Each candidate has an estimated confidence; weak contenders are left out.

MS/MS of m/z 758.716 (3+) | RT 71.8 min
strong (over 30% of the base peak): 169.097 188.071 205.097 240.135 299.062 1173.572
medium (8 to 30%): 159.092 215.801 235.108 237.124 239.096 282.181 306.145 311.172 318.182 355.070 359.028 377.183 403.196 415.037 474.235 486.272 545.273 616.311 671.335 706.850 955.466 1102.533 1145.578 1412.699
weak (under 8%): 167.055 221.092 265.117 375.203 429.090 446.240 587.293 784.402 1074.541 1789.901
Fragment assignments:
ion	m/z
y1	205.097
y2	318.182
y4	486.272
b2	265.117
b9	955.466
b10	1102.533
b11	1173.572
b11^2	587.293
b13^2	671.335
b14	1412.699
b14^2	706.850
a2	237.124
a10	1074.541
a11	1145.578
internal-APA	240.135
internal-PAL	282.181
internal-YAA	306.145
internal-APAA	311.172
internal-ATGF	377.183
internal-PAAY	403.196
internal-PAAYA	474.235
internal-PAAYAA	545.273
imm. W	159.092
What it could be: {"TYAARYATGFAPAAYAAAPALW": "90%"}
Modifications: none; Chemical formula: C109H152N26O28; Matched intensity: 55%; Bond coverage: 9 of 21; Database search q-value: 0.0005; Source protein: Cuticle protein 16.5 (HERILL_LOCUS5714, A0A7R8YRH0); Location: 114-135; Precursor neutral mass: 2273.126 Da

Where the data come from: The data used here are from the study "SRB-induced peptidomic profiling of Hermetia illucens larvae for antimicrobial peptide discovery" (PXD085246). The analysed material came from Hermetia illucens. Recorded for this sample: material: whole larvae; time: fifth-instar larvae, 24 h after challenge; treatment: untreated control; extract: 8 M urea lysate, ultrafiltration filtrate (peptides). The analysis was done without digesting the sample with a protease. Precursors were fragmented using HCD; instrument: Q Exactive HF-X.